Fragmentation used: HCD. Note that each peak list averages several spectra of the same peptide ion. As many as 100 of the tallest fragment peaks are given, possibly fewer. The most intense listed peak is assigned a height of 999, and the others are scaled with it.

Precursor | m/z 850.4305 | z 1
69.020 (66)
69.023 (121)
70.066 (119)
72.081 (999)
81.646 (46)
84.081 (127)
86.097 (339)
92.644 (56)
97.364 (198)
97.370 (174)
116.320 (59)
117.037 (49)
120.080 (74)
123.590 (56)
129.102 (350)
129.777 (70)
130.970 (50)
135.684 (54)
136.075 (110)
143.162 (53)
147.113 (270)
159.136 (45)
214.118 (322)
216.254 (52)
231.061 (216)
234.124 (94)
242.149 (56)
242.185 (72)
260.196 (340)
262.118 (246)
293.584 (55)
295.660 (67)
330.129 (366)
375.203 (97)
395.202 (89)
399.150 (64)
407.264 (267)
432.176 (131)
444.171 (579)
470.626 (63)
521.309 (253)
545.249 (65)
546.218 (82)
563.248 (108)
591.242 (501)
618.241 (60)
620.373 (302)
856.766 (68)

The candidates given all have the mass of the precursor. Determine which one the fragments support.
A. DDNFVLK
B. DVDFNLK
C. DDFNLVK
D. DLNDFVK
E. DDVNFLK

DDVNFLK, labeled E.

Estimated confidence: 0.99
Peak identities: {"72.081": "imm(V)", "444.171": "b4", "591.242": "b5", "330.129": "b3", "129.102": "y1-H2O", "260.196": "y2", "86.097": "imm(L/I)", "214.118": "int. VN", "620.373": "y5", "147.113": "y1", "407.264": "y3", "521.309": "y4", "262.118": "int. NF", "231.061": "b2", "84.081": "imm(K-NH3)", "563.248": "a5", "375.203": "int. NFL", "234.124": "int. NF-CO", "120.080": "imm(F)", "242.185": "y2-H2O"}